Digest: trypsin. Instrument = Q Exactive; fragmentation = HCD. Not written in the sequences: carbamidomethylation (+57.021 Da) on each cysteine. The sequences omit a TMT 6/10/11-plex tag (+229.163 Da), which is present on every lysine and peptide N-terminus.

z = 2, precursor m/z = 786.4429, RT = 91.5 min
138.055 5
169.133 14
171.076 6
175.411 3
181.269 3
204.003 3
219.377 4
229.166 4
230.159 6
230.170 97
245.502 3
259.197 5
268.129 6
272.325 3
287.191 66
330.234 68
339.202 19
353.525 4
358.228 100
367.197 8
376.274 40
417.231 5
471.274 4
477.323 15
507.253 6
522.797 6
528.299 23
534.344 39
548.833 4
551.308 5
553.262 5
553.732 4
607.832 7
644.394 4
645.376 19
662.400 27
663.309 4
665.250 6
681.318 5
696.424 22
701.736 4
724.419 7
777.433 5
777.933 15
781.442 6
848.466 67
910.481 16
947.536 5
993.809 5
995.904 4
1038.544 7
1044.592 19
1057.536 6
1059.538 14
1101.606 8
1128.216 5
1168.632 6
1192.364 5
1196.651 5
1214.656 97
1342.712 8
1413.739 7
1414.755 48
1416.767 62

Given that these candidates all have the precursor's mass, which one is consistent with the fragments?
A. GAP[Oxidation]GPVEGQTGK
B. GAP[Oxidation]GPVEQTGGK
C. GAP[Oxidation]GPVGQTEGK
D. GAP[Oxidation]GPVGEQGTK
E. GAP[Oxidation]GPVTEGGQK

GAP[Oxidation]GPVGEQGTK, labeled D.

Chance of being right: 90%
What each peak is: 358.228 = b2+ | 230.170 = cleaved tag | 1214.656 = y10+ | 330.234 = a2+ | 848.466 = y6+ | 287.191 = b1+ | 376.274 = y1+ | 534.344 = y3+ | 662.400 = y4+ | 528.299 = b4+ | 696.424 = a6+ | 645.376 = y4-NH3+ | 1044.592 = y8+ | 910.481 = b8+ | 777.933 = prec-NH3++ | 477.323 = y2+ | 1101.606 = y9+ | 367.197 = P[Oxidation]GPV internal | 607.832 = y10++ | 1038.544 = b9+ | 724.419 = b6+ | 781.442 = b7+ | 268.129 = P[Oxidation]GP internal | 522.797 = y8++ | 171.076 = P[Oxidation]G internal | 553.262 = P[Oxidation]GPVGE internal | 259.197 = a1+ | 1196.651 = y10-H2O+ | 777.433 = prec-H2O++ | 947.536 = y7+ | 551.308 = y9++ | 644.394 = y4-H2O+ | 471.274 = b3+